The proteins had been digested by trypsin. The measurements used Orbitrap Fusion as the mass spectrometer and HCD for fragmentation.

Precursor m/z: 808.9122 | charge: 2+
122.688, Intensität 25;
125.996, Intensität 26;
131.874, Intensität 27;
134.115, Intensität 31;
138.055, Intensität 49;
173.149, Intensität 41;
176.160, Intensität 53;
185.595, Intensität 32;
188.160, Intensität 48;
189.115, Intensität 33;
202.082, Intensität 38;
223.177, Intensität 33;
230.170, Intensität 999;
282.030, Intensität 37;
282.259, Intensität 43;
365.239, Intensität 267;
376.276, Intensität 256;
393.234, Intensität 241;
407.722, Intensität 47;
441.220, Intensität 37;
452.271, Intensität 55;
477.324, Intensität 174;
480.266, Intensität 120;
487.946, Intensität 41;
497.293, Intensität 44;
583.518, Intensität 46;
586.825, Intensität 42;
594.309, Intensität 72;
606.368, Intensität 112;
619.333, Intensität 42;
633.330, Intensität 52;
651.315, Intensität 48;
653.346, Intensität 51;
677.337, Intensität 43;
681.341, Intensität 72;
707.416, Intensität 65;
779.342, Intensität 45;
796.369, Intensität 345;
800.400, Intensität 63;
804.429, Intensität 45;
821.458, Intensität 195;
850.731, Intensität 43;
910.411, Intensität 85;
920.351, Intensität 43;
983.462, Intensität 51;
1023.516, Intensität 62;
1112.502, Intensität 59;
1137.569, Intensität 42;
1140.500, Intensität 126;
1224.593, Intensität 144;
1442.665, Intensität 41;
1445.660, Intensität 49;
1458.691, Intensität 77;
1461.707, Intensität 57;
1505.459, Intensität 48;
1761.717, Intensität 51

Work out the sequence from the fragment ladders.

A neutral mass of 1615.810 Da follows from the precursor at m/z 808.9122 with charge 2+.

y ions, from the C-terminus, starting at water plus a proton (19.018):
y1 376.276: +357.258 = K(+229.16)
y2 477.324: +101.048 = T
y3 606.368: +129.044 = E
y4 707.416: +101.048 = T
y5 821.458: +114.042 = N
y7 1023.516: +202.058 = maybe A + M, or D + S; order not shown
y8 1137.569: +114.053 = N
y9 1224.593: +87.024 = S
How far from the last y ion to MH+? 392.22 = Y with the terminal +229.16

b series, read from the N-terminus, beginning at a proton (1.007):
b1 393.234: +392.227 = Y with the terminal +229.16
b2 480.266: +87.032 = S
b3 594.309: +114.043 = N
b4 681.341: +87.032 = S
b5 796.369: +115.028 = D
b6 910.411: +114.042 = N
b8 1140.500: +230.089 = maybe E + T, or M + V; order not shown
Last b -> MH+ - H2O (whole peptide): 458.31 = maybe K(+229.16) + T; order not shown

The peptide assignment is [+229.1629]-YSNSDNTETK[+229.1629], for which the calculated mass is 1615.810 Da.

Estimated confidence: almost certain
Assigned peaks: 202.082 -> int SN; 230.170 -> tag ion; 365.239 -> a1; 376.276 -> y1; 393.234 -> b1; 452.271 -> a2; 477.324 -> y2; 480.266 -> b2; 594.309 -> b3; 606.368 -> y3; 653.346 -> a4; 681.341 -> b4; 707.416 -> y4; 779.342 -> b5-NH3; 796.369 -> b5; 800.400 -> precursor-NH3++; 804.429 -> y5-NH3; 821.458 -> y5; 910.411 -> b6; 1023.516 -> y7; 1112.502 -> a8; 1137.569 -> y8; 1140.500 -> b8; 1224.593 -> y9